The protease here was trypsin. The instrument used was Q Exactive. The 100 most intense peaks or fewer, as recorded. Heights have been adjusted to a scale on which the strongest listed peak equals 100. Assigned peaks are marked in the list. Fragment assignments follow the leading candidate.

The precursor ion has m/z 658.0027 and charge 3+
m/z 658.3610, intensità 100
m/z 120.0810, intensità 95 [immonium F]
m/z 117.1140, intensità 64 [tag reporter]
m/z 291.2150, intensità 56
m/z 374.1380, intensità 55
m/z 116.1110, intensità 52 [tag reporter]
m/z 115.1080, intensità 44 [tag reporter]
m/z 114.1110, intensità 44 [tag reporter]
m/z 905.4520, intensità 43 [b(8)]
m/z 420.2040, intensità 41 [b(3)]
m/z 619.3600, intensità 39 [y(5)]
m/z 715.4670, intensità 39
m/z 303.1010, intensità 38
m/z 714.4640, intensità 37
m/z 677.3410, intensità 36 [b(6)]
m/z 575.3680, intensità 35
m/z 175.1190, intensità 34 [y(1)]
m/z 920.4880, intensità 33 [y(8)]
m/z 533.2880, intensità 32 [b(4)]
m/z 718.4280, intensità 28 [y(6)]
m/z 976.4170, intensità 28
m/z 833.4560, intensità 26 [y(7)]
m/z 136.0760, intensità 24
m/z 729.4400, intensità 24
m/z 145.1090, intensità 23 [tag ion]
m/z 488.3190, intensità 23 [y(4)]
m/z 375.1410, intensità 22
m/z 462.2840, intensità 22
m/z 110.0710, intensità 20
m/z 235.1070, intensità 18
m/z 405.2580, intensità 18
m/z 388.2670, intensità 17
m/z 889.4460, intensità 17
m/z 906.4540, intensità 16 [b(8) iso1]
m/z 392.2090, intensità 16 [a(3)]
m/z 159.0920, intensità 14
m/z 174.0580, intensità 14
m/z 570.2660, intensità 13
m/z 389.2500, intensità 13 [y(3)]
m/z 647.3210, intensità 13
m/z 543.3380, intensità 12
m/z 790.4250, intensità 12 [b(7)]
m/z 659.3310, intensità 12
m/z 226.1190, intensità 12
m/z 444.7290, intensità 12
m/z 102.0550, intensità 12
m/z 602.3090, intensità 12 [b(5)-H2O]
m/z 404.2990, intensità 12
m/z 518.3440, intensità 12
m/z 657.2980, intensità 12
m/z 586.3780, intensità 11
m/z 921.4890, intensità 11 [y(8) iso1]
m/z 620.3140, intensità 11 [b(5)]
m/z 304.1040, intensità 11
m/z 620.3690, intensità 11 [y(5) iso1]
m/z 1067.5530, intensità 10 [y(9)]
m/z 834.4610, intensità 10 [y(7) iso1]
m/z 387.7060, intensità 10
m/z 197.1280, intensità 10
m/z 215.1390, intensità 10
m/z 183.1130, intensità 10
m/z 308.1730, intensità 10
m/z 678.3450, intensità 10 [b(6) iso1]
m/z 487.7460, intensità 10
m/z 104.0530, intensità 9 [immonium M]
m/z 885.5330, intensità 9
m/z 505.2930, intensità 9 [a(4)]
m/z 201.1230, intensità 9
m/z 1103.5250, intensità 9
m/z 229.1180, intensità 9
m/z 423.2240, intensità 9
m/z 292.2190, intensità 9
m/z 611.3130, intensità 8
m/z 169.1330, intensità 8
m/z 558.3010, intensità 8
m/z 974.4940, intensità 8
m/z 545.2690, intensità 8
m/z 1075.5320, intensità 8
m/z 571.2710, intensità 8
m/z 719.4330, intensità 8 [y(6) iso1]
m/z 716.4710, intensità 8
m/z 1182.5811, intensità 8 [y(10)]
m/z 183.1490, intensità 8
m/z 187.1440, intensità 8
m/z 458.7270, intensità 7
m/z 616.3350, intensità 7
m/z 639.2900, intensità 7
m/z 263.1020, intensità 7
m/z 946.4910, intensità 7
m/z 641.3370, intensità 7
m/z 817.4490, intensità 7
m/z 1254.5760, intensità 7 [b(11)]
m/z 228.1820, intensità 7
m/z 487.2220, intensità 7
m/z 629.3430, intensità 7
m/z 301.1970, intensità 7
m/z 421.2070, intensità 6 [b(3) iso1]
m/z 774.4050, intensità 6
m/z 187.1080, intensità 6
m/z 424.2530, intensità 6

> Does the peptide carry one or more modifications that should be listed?
The answer is yes: an iTRAQ 4-plex tag on the N-terminus.

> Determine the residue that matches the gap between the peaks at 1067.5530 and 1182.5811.
Gap of 115.0281 observed, consistent with residue mass 115.0269 for aspartate (D).

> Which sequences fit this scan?
[iTRAQ4plex]-SGMISGLDFSDVMVTIR [99%]

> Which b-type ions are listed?
b3, b4, b5, b6, b7, b8 and b11.

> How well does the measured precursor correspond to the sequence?
Calculated m/z 658.0048 implies an error of -3.3 ppm.